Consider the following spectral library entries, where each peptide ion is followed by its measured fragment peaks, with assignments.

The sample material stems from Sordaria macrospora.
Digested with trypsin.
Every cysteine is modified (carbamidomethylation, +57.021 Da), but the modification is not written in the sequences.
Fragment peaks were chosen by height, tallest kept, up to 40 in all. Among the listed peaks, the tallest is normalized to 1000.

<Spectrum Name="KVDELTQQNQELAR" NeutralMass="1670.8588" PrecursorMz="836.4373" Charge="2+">
<mz_array>129.102 175.119 183.149 228.170 246.156 343.198 358.161 359.240 454.229 472.242 488.280 557.329 585.325 616.340 668.359 686.373 730.384 787.395 814.431 819.410 827.432 827.921 841.415 858.442 942.483 969.476 986.502 1030.444 1070.519 1087.548 1088.567 1129.519 1200.630 1313.634 1329.669 1426.696 1444.699 1497.753 1543.775 1553.740</mz_array>
<intensity_array>522 146 71 68 104 167 55 122 54 82 76 170 153 82 54 77 286 59 100 62 193 395 58 398 59 93 456 57 60 1000 73 90 421 57 342 86 711 65 239 54</intensity_array>
<ann>"" "y1" "" "b2" "y2" "b3" "internal DEL" "y3" "b4-H2O" "b4" "y4" "a5" "b5" "y5" "b6-H2O" "b6" "y6" "" "b7" "" "parent-H2O²⁺" "parent-NH3²⁺" "y7-NH3" "y7" "b8" "y8-NH3" "y8" "" "y9-NH3" "y9" "" "" "y10" "b11" "y11" "" "y12" "b13" "y13" ""</ann>
</Spectrum>
Chance of being right: 0.99

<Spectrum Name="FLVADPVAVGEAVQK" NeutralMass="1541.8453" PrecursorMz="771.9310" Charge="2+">
<mz_array>120.081 129.102 136.075 147.113 171.113 197.129 212.104 233.165 244.164 258.145 261.160 268.166 275.171 286.139 360.228 367.233 383.192 445.278 447.223 482.260 499.284 546.295 553.302 624.337 631.340 723.403 730.409 739.354 781.433 801.446 810.402 813.445 813.934 900.520 909.472 997.568 1112.598 1183.629 1282.698 1938.978</mz_array>
<intensity_array>286 55 69 63 71 47 61 634 53 49 904 70 65 151 235 50 47 107 47 46 69 63 87 81 296 80 171 51 46 285 79 74 60 72 47 1000 270 314 160 62</intensity_array>
<ann>"immonium F" "y1-H2O" "" "y1" "internal VA" "internal PV" "" "a2" "" "y2-NH3" "b2" "internal PVA" "y2" "internal VAD" "b3" "internal PVAV" "internal VADP" "y4" "" "" "y10²⁺" "b5" "internal PVAVGE" "" "y6" "" "y7" "" "" "y8" "" "b8" "" "y9" "" "y10" "y11" "y12" "y13" ""</ann>
</Spectrum>
Chance of being right: 0.99

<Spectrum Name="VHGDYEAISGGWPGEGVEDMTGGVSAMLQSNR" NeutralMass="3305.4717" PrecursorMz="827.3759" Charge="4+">
<mz_array>237.134 284.123 289.162 341.144 376.193 412.219 440.213 504.252 569.255 617.336 666.268 684.281 701.287 748.376 772.325 786.337 819.414 885.410 889.419 898.362 906.443 916.372 972.441 973.421 1005.509 1030.419 1062.532 1086.484 1101.496 1119.557 1129.486 1220.607 1244.570 1272.567 1273.557 1351.653 1467.664 1595.699 2016.901 2034.918</mz_array>
<intensity_array>68 113 67 88 244 78 105 413 124 417 68 260 180 493 518 61 313 481 63 89 1000 85 72 77 87 154 165 812 66 325 120 218 171 346 417 96 62 67 111 816</intensity_array>
<ann>"b2" "internal PGE" "y2" "internal PGEG" "y3" "" "internal PGEGV" "y4" "internal PGEGVE" "y5" "" "" "b6" "y6" "b7" "" "y7" "b8" "y8-NH3" "" "y8" "" "b9" "" "y9" "" "y10" "b11" "" "y11" "" "y12" "a12" "b12" "" "y13" "" "y15" "y20-H2O" "y20"</ann>
</Spectrum>
Chance of being right: 0.99

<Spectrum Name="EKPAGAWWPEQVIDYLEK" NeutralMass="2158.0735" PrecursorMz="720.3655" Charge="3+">
<mz_array>159.083 183.149 187.086 199.108 201.123 227.102 240.134 258.145 276.155 297.154 332.109 347.229 355.161 373.166 389.239 444.225 454.236 483.236 495.266 543.350 552.304 617.322 641.319 642.418 667.329 669.315 682.336 722.362 740.373 780.415 879.478 880.464 908.443 926.447 989.524 990.516 1007.541 1023.501 1136.583 1233.638</mz_array>
<intensity_array>773 75 92 213 121 351 336 110 108 236 136 138 380 74 81 173 203 316 76 1000 283 314 123 135 384 307 113 304 240 637 466 86 271 365 75 258 469 226 296 824</intensity_array>
<ann>"" "" "" "internal PE-CO" "" "internal PE" "b2-H2O" "b2" "y2" "internal PAGA" "" "" "internal PEQ" "internal WW" "y3" "" "" "internal PAGAW" "y8-H2O²⁺" "" "y4" "y10²⁺" "" "" "y5" "internal PAGAWW" "internal PEQVID" "b7-H2O" "b7" "y6" "y7" "" "b8-H2O" "b8" "y8-H2O" "y8-NH3" "y8" "b9" "y9" "y10"</ann>
</Spectrum>
Chance of being right: 0.99